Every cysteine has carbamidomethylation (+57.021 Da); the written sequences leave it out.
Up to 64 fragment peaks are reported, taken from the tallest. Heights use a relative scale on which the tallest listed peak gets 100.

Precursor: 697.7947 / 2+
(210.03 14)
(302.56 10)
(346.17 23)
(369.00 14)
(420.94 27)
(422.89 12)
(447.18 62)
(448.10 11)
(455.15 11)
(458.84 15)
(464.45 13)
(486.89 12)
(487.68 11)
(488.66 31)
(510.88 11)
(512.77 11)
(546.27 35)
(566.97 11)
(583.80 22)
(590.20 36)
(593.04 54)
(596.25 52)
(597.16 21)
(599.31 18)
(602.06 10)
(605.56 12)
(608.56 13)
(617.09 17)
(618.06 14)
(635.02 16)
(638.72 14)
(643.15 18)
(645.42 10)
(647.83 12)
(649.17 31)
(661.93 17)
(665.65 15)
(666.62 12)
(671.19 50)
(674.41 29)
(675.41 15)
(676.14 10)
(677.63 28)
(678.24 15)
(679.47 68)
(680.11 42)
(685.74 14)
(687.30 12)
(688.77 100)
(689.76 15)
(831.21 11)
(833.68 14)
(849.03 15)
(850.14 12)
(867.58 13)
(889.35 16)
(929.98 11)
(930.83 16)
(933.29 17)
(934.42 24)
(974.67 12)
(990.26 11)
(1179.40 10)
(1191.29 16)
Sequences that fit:
#1 CDETEDVVTGNR	99%
Mods: only the fixed ones; Error: -2.2 ppm; Matched intensity: 23%; Bonds covered: 7 of 11; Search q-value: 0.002; Observed mass: 1393.575 Da; Residues whose order the peaks leave open: C1-E3, G10-R12
Identified fragments: y_3 (346.17); y_4 (447.18); y_5 (546.27); y_6 (645.42); y_8 (889.35); y_9 (990.26); b_5 (635.02); b_5-H2O (617.09); b_7-H2O (831.21); prec-H2O^2 (688.77); y_4 iso1 (448.10)

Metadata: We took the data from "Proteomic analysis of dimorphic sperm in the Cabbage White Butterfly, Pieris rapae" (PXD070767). The sample is from Pieris rapae rapae. The study characterizes the sperm proteome of the Cabbage White butterfly, comparing fertilizing eupyrene sperm with anucleate apyrene sperm. Sperm morphs were separated by panning from wild-caught adult males, pooled three males per biological replicate (six per morph), and analyzed label-free with technical replicates. Conditions of this sample: health: wild-caught adult male. Proteolytic enzyme: trypsin. Instrument used: Orbitrap Fusion Lumos. Fragmentation used: CID. Fragment m/z values are accurate only to about 0.5.